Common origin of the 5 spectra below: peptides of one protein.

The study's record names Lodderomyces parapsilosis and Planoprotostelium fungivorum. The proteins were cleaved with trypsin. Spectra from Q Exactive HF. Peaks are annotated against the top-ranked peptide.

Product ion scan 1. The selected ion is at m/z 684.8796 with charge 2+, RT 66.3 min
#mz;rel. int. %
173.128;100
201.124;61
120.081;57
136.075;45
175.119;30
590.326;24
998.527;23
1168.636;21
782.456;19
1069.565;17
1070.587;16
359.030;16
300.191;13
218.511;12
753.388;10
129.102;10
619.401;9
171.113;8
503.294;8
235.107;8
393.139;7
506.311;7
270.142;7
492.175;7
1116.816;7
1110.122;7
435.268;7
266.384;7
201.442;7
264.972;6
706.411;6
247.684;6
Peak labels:
- y1 +R, 175.119
- y3 +LF, 435.268
- y4 +A, 506.311
- y5 +I, 619.401
- y6 +Y, 782.456
- y8 +SE, 998.527
- y9 +A, 1069.565
- y10 +V, 1168.636
- b2 +TV, 201.124
- b3 +V, 300.191
- a2, 173.128
- VA internal, 171.113
- Imm-F, 120.081
- Imm-Y, 136.075
Candidates, best first:
  TVVASEYIALFR (prob. 0.99)

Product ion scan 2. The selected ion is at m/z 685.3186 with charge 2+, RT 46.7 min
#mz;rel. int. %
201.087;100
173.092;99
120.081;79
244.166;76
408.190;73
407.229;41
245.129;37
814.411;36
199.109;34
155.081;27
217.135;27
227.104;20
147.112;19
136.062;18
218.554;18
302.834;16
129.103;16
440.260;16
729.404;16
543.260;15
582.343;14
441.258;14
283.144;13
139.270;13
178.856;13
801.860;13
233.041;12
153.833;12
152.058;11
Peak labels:
- y1 +K, 147.112
- y2 +P, 244.166
- y3 +Y, 407.229
- y6 +PFY, 814.411
- b2 +AE, 201.087
- y1-H2O, 129.103
- a2, 173.092
- EP-CO internal, 199.109
- PF-CO internal, 217.135
- EP internal, 227.104
- PF internal, 245.129
- PFY internal, 408.190
- Imm-F, 120.081
Candidates, best first:
  AEEPEPFYYPK (prob. 0.99)

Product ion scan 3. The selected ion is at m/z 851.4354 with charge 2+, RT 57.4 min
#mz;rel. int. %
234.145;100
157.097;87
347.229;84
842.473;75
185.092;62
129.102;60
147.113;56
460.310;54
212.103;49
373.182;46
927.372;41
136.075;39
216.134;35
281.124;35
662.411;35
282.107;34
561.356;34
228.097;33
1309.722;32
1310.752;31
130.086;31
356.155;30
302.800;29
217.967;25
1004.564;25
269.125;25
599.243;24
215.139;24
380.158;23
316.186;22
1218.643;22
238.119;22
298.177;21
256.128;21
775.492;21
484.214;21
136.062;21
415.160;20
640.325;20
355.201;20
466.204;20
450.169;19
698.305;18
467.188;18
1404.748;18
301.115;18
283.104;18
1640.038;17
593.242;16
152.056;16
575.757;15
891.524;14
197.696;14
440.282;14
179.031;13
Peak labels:
- y1 +K, 147.113
- y2 +S, 234.145
- y3 +L, 347.229
- y4 +L, 460.310
- y5 +T, 561.356
- y6 +T, 662.411
- y7 +L, 775.492
- y9 +ND, 1004.564
- y11 +DV, 1218.643
- b2 +SP, 185.092
- b4 +NG, 356.155
- b5 +Q, 484.214
- b6 +D, 599.243
- b7 +V, 698.305
- b9 +ND, 927.372
- y1-H2O, 129.102
- y1-NH3, 130.086
- y2-H2O, 216.134
- b3-H2O, 281.124
- b3-NH3, 282.107
- b5-H2O, 466.204
- b5-NH3, 467.188
- a2, 157.097
- PN internal, 212.103
- LT internal, 215.139
- PNG internal, 269.125
- LTT-H2O internal, 298.177
- GQD internal, 301.115
- LTT internal, 316.186
Candidates, best first:
  SPNGQDVNDLTTLLSK (prob. 0.99)

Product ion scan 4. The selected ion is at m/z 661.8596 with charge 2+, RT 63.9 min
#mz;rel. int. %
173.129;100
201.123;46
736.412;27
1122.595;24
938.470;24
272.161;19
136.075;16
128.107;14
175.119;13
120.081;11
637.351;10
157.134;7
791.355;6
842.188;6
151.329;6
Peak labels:
- y1 +R, 175.119
- y4 +WYI, 637.351
- y5 +V, 736.412
- y7 +SD, 938.470
- y9 +AL, 1122.595
- b2 +TV, 201.123
- b3 +A, 272.161
- a2, 173.129
- Imm-Y, 136.075
Candidates, best first:
  TVALSDVWYIR (prob. 0.99)

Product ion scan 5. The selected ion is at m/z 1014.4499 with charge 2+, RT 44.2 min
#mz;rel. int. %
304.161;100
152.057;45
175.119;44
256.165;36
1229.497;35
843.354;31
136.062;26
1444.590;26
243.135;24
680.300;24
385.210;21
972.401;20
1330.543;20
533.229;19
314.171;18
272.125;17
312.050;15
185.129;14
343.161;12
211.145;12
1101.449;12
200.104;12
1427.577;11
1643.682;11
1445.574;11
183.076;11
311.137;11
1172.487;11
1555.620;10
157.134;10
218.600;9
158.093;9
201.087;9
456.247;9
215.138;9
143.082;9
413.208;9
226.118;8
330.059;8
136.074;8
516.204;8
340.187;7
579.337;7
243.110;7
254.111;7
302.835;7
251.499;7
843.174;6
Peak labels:
- y1 +R, 175.119
- y2 +E, 304.161
- y4 +ND, 533.229
- y5 +F, 680.300
- y6 +Y, 843.354
- y7 +E, 972.401
- y8 +E, 1101.449
- y9 +A, 1172.487
- y10 +G, 1229.497
- y11 +T, 1330.543
- y12 +N, 1444.590
- y14 +AQ, 1643.682
- b2 +AA, 143.082
- b3 +I, 256.165
- b4 +E, 385.210
- b5 +A, 456.247
- y1-NH3, 158.093
- y4-NH3, 516.204
- y12-NH3, 1427.577
- y13-NH3, 1555.620
- AI-CO internal, 157.134
- EA-H2O internal, 183.076
- AI internal, 185.129
- AQ internal, 200.104
- EA internal, 201.087
- IE-CO internal, 215.138
- QN internal, 243.110
- IE internal, 243.135
- YF internal, 311.137
- AIE internal, 314.171
- Imm-Y, 136.074
Candidates, best first:
  AAIEAQNTGAEEYFNDER (prob. 0.99)

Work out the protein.
Uncharacterized protein (PROFUN_08292, A0A2P6NK07, Planoprotostelium fungivorum).

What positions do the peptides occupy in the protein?
SPNGQDVNDLTTLLSK (36-51), TVALSDVWYIR (128-138), AAIEAQNTGAEEYFNDER (321-338), TVVASEYIALFR (724-735), AEEPEPFYYPK (823-833).

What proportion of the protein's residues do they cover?
The coverage comes to 68 of 1276 residues, or 5%.